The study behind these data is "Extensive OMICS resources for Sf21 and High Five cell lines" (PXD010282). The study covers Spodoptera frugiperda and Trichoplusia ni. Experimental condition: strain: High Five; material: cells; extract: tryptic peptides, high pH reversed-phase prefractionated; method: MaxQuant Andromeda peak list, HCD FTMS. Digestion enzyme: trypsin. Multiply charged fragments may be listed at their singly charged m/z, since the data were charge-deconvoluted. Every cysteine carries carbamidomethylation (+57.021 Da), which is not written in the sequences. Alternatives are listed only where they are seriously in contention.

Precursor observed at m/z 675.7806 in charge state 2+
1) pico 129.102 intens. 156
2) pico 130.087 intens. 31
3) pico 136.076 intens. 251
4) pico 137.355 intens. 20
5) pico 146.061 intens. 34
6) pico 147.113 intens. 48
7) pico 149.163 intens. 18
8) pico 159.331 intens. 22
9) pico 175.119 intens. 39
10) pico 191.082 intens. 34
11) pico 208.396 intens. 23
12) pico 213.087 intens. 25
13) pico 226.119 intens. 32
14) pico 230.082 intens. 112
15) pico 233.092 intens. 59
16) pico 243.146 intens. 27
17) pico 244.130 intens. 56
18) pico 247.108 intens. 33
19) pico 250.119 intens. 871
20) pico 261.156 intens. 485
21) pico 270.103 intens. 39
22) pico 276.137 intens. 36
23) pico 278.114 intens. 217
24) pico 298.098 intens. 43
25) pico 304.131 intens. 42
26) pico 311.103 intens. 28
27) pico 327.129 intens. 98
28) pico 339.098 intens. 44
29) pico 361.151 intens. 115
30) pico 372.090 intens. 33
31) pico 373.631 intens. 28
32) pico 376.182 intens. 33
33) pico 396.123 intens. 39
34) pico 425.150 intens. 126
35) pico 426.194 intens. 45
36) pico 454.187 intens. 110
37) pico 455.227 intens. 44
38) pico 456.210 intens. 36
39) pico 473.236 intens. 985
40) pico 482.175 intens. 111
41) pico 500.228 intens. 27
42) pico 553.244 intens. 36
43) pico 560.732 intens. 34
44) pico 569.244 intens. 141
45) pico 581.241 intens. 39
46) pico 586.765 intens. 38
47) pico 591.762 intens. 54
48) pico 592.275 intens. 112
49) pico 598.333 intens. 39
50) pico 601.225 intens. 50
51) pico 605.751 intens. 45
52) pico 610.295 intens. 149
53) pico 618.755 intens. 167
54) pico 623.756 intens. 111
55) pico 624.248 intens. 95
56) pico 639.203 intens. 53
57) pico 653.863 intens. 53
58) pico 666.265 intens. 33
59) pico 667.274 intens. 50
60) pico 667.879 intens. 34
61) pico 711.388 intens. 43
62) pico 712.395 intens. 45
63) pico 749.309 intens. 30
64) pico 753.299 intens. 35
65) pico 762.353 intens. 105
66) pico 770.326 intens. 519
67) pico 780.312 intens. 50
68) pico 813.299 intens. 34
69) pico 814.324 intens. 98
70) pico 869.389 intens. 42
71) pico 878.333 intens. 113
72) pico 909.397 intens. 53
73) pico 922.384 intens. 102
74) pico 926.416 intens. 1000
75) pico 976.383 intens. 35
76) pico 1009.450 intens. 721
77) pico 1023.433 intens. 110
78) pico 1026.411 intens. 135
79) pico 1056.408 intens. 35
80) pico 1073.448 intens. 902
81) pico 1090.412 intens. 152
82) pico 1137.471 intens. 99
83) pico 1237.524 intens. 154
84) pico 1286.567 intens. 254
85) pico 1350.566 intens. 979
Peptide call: NYM[+15.9949]GVCHPDNK
Estimated confidence: firm, 99%
Could also be: none in contention
Molecular formula: C55H83N17O19S2 | Theoretical neutral mass: 1349.5493 Da | Precursor error: -1.9 ppm | Backbone bonds with an ion: 10 of 10 | Protein match: Lon protease homolog, mitochondrial (LOC113493795, A0A7E5VH18) | Taxon: Trichoplusia ni | Stretches of unproven order: none
Peak labels: 129.102 y1-H2O; 130.087 y1-NH3; 136.076 Y immonium; 147.113 y1; 213.087 int. PD; 243.146 y2-H2O; 244.130 y2-NH3; 250.119 a2; 261.156 y2; 270.103 int. CH-CO; 278.114 b2; 298.098 int. CH; 304.131 int. M[+15.9949]GV; 311.103 int. YM[+15.9949]; 327.129 int. PDN; 361.151 b3-CH4SO; 376.182 y3; 425.150 b3; 426.194 y7-H2O(2+); 454.187 int. GVCH; 455.227 y4-H2O; 456.210 y4-NH3; 473.236 y4; 482.175 b4; 553.244 a5; 581.241 b5; 586.765 y10-CH4SO(2+); 610.295 y5; 618.755 y10(2+); 667.274 prec-NH3(2+); 753.299 y6-NH3; 770.326 y6; 869.389 y7; 878.333 b7; 909.397 y8-NH3; 926.416 y8; 1009.450 y9-CH4SO; 1026.411 b9-CH4SO; 1073.448 y9; 1090.412 b9; 1350.566 prec